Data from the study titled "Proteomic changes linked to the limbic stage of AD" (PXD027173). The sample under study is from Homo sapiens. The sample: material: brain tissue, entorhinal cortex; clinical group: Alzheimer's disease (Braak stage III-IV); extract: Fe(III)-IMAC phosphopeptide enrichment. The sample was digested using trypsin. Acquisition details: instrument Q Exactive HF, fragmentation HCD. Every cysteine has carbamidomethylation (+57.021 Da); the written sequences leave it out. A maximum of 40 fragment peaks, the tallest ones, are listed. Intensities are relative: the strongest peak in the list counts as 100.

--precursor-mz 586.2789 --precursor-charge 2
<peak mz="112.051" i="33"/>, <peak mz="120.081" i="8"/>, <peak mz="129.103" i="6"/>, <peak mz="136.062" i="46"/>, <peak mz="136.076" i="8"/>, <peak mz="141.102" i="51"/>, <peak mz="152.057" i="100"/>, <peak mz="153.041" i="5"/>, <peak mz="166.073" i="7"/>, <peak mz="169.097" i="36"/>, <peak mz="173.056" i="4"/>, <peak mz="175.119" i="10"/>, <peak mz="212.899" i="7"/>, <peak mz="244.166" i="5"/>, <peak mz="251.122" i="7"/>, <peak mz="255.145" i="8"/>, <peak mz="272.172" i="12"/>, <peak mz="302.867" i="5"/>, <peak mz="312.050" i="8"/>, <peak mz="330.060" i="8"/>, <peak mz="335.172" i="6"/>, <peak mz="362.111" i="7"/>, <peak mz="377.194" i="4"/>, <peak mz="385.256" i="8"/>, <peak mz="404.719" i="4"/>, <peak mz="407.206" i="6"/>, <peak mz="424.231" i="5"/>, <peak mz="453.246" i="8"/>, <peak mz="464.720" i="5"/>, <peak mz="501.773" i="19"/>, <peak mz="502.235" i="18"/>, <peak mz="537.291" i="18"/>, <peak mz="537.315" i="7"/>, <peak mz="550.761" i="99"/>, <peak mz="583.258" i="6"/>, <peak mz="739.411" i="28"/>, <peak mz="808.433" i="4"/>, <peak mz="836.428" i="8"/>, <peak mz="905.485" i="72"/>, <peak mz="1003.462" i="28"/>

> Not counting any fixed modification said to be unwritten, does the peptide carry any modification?
Yes, it bears phosphorylation on S4.

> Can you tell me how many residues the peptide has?
Peptide length = 10 residues.

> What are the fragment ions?
141.102 a2, 169.097 b2, 175.119 y1, 255.145 y2-NH3, 272.172 y2, 335.172 b4-H3PO4, 362.111 internal PPS(ph), 385.256 y3, 404.719 y7-H3PO4^2, 453.246 y8-H3PO4^2, 501.773 y9-H3PO4^2, 502.235 y8^2, 537.291 precursor-H3PO4^2, 550.761 y9^2, 739.411 y6, 808.433 y7-H3PO4, 905.485 y8-H3PO4, 1003.462 y8

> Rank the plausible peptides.
* APPS(ph)PEQLPR | 99%

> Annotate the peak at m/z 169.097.
The ion observed at m/z 169.097 is b2. It represents the first 2 residues (AP), charge 1+.

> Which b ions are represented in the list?
b2.